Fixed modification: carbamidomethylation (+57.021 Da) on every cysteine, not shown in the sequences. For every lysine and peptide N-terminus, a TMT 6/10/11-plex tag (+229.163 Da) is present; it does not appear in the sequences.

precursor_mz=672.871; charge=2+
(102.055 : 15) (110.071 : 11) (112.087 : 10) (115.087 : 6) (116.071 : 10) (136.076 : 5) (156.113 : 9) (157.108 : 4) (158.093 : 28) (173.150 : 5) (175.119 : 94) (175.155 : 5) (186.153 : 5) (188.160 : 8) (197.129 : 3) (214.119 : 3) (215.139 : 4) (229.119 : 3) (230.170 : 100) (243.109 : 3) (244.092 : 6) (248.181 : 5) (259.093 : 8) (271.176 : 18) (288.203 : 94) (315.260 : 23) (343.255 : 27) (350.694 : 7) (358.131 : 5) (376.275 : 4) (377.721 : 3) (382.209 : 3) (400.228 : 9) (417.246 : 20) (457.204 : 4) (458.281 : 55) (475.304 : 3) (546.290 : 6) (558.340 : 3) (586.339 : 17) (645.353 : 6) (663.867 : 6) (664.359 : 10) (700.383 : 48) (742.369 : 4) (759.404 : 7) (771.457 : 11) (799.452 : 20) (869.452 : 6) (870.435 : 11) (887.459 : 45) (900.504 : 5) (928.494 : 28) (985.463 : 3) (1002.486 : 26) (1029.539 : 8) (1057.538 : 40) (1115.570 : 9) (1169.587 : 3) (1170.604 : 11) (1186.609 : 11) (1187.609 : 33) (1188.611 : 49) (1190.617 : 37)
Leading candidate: IDQNVEELR [firm, 99%]
Molecular formula: C54[13C]4H98N15[15N]O20
Theoretical neutral mass: 1343.7248 Da
Matched intensity: 76%
Protein match: Apolipoprotein A-IV (APOA4, E2RE76)
Protein positions: 206-214
Precursor neutral mass: 1343.727 Da
Stretches of unproven order: none
Fragment assignments: intact tag 230.170; y1 175.119; y2 288.203; b2 458.281; b4 700.383; y7 887.459; b7 1057.538; y1-NH3 158.093; b6 928.494; b1 343.255; y8 1002.486; a1 315.260; b5 799.452; y3 417.246; y2-NH3 271.176; b3 586.339; imm E 102.055; y7-NH3 870.435; a5 771.457; imm R-NH3 112.087; p-NH3^2+ 664.359; a7 1029.539; internal EE 259.093; y6 759.404; y4 546.290; internal DQ 244.092; y7-H2O 869.452; p-H2O^2+ 663.867; y5 645.353; a6 900.504; y6-NH3 742.369; internal DQNV 457.204; y1-H2O 157.108; internal VE 229.119; a3 558.340; internal QN 243.109; y8-NH3 985.463; internal NV 214.119

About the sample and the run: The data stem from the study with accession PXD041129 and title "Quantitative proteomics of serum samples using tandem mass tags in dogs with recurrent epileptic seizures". Sample species: Canis lupus. The sample: material: serum. Digested with trypsin. Mass spectrometer: Q Exactive.